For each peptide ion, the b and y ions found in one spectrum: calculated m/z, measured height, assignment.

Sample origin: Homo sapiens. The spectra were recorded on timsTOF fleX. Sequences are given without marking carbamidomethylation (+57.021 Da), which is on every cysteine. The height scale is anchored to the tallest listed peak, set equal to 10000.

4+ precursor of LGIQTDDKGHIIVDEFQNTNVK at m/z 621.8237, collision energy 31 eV
703.373	1818 = y6
850.442	3818 = y7
891.457	8726 = b16^2+
979.484	10000 = y8
1065.532	2000 = b10

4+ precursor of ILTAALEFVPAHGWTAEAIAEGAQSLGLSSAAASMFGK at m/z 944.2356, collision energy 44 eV
869.419	1918 = y9
904.473	6025 = b17^2+
939.991	4385 = b18^2+
956.451	10000 = y10
1126.556	4521 = y12

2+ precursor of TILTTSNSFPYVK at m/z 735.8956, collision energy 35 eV
854.441	9585 = y7
941.473	10000 = y8
965.494	2500 = b9
1042.520	5625 = y9
1062.547	6665 = b10
1143.568	2291 = y10
1225.610	5835 = b11
1256.652	8540 = y11